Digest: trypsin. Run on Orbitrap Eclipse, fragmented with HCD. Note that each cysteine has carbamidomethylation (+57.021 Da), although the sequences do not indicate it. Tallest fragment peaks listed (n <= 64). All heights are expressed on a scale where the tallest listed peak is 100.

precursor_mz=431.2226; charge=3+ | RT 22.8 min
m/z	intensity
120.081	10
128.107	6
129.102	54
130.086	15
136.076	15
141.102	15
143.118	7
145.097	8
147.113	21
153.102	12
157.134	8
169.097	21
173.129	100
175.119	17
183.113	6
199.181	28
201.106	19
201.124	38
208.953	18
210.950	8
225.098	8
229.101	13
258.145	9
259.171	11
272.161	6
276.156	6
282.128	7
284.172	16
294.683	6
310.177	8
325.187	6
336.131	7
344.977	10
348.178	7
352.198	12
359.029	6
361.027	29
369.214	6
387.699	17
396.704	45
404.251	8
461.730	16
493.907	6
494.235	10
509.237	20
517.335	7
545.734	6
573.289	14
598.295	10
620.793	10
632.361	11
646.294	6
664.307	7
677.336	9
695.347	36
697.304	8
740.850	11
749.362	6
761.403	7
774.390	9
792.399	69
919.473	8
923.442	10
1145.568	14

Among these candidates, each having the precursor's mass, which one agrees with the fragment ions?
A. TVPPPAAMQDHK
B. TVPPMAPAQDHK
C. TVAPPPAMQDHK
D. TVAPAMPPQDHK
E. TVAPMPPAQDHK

TVAPMPPAQDHK, option E.

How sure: confident
Annotation: 129.102 y1-H2O, 130.086 y1-NH3, 141.102 int(AP-CO), 147.113 y1, 169.097 int(AP), 173.129 a2, 183.113 b2-H2O, 201.106 int(PM-CO), 201.124 b2, 229.101 int(PM), 272.161 b3, 284.172 y2, 348.178 y6++, 369.214 b4, 387.699 y7-H2O++, 396.704 y7++, 509.237 int(PPAQD), 598.295 y5, 646.294 int(PPAQDH), 677.336 y6-H2O, 695.347 y6, 774.390 y7-H2O, 792.399 y7, 923.442 y8
Probable second peptide in the scan: LIQSHPESAEDLKEK (4+), giving 276.156 y2, 404.251 y3, 517.335 y4, 632.361 y5, 761.403 y6, 919.473 y8, 1145.568 y10